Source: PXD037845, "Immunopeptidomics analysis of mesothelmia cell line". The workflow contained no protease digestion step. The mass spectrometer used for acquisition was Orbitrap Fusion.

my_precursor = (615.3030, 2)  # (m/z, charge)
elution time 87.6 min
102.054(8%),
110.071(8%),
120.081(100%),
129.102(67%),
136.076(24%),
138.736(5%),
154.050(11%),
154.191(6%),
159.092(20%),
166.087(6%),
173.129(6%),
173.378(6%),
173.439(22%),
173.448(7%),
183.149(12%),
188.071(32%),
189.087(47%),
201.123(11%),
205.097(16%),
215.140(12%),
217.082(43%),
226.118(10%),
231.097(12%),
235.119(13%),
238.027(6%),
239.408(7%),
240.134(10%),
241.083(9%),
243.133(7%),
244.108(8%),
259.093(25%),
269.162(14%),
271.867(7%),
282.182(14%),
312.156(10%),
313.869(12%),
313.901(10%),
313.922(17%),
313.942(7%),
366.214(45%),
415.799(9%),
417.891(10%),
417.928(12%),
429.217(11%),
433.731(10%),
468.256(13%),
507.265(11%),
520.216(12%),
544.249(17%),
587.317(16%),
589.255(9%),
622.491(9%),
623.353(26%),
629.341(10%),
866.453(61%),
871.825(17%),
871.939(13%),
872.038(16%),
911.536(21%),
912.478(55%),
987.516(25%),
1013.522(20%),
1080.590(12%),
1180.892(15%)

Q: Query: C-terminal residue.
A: L/I = leucine or isoleucine.

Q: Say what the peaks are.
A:
- imm. E, 102.054
- imm. H, 110.071
- imm. F, 120.081
- imm. W, 159.092
- a2, 189.087
- b2, 217.082
- y2, 269.162
- y3, 366.214
- y7(2+), 433.731
- y8(2+), 507.265
- EFGW internal, 520.216
- y5, 623.353
- y7, 866.453
- y8, 1013.522

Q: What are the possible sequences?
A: SEFGWEKPHI - firm, 99%

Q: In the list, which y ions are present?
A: y2, y3, y5, y7 and y8.

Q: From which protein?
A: Branched-chain-amino-acid aminotransferase, cytosolic (BCAT1, P54687), residues 64 to 73.

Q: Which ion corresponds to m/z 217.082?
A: m/z 217.082 is assigned as b2, that is, the first 2 residues (SE), charge 1+.